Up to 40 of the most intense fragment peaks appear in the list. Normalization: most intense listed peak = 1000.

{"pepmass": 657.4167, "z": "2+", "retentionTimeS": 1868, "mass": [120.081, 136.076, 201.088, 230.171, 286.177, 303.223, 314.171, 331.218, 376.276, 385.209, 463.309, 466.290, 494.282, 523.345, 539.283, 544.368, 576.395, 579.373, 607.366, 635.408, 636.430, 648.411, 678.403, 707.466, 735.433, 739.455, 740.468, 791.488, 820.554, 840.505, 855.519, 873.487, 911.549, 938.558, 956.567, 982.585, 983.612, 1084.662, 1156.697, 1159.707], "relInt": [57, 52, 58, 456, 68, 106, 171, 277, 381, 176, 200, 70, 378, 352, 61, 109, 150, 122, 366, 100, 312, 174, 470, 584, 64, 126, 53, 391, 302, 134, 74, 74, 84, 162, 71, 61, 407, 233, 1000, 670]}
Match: (tmt)-TYIALFK(tmt) (0.99)
Elemental formula: C59[13C]8H106N10[15N]2O14; Theoretical neutral mass: 1312.8161 Da; Error: +2.1 ppm; Backbone bonds with an ion: 6 of 6; Organism: Chlamydomonas reinhardtii; Measured neutral mass: 1312.819 Da
Annotation: 707.466: y4 | 678.403: b4 | 230.171: whole tag | 983.612: y6 | 791.488: b5 | 376.276: y1 | 494.282: b2 | 607.366: b3 | 523.345: y2 | 636.430: y3 | 820.554: y5 | 331.218: b1 | 648.411: prec-H2O++ | 938.558: b6 | 579.373: a3 | 303.223: a1 | 466.290: a2 | 120.081: immonium F | 136.076: immonium Y

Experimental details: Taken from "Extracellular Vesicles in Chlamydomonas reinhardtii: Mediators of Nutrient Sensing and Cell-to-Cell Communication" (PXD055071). Species of origin: Chlamydomonas reinhardtii. Conditions of this sample: material: extracellular vesicles from culture medium. Proteins were cut into peptides with trypsin. Mass spectrometer Orbitrap Fusion, fragmentation HCD.